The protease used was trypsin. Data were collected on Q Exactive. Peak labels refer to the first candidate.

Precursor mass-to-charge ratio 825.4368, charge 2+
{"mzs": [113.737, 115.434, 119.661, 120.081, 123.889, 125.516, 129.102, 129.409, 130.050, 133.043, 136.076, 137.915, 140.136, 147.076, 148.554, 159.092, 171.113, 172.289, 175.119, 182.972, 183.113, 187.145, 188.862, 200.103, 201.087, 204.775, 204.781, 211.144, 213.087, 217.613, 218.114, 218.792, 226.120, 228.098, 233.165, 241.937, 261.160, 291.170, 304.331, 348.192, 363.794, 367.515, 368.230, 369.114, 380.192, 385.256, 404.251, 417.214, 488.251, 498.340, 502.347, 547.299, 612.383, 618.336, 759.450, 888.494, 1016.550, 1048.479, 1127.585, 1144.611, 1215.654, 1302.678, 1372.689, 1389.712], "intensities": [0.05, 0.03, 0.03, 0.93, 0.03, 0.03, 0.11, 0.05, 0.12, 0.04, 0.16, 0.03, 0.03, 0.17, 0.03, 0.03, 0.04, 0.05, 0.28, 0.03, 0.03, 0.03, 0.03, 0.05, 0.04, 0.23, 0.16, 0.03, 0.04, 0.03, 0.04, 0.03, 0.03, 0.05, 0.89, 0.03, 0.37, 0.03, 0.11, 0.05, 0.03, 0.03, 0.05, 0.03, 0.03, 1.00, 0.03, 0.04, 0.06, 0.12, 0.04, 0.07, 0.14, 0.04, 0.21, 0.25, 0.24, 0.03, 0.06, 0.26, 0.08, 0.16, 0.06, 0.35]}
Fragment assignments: y1 +R at 175.12, y3 +PI at 385.26, y4 +I at 498.34, y5 +N at 612.38, y6 +F at 759.45, y7 +E at 888.49, y8 +Q at 1016.55, y9 +Q at 1144.61, y10 +A at 1215.65, y11 +S at 1302.68, y12 +S at 1389.71, b2 +FI at 261.16, b3 +S at 348.19, y3-17 at 368.23, y9-17 at 1127.59, y12-17 at 1372.69, b4-18 at 417.21, b5-18 at 488.25, a2 at 233.17, int. AQ at 200.10, int. IP at 211.14, imm F at 120.08
Possible sequences:
1. FISSAQQEFNIPIR (very strong)
Precursor mass error: +1.1 ppm
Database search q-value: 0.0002
Order not shown by the fragments: F1-I2, P12-I13